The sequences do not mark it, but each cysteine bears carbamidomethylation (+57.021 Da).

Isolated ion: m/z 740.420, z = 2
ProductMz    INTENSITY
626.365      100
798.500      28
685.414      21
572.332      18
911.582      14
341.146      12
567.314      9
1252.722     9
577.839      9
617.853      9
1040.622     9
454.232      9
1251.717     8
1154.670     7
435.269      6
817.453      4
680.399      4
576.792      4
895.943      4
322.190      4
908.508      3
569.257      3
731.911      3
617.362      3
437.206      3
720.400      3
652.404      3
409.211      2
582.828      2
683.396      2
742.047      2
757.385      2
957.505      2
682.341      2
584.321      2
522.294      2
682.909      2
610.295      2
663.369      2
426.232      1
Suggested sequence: DIPNEILLHIFR
ID confidence: 99%
Formula: C69H110N18O18
Theoretical neutral mass: 1478.8245 Da
Neutral mass: 1478.825 Da
Matched peaks:
  322.190 y2
  341.146 internal PNE
  435.269 y3
  454.232 internal IPNE
  567.314 internal PNEIL
  569.257 b5
  572.332 y4
  577.839 y9^2
  617.362 y10-18^2
  617.853 y10-17^2
  626.365 y10^2
  680.399 internal PNEILL
  682.341 b6
  682.909 y11^2
  685.414 y5
  731.911 parent-17^2
  798.500 y6
  908.508 b8
  911.582 y7
  1040.622 y8
  1154.670 y9
  1251.717 y10
  1252.722 y10 isotope

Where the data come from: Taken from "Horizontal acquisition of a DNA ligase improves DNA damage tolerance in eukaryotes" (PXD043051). Organism: Adineta vaga. Proteolysis was carried out with trypsin. Spectra were acquired on timsTOF Pro.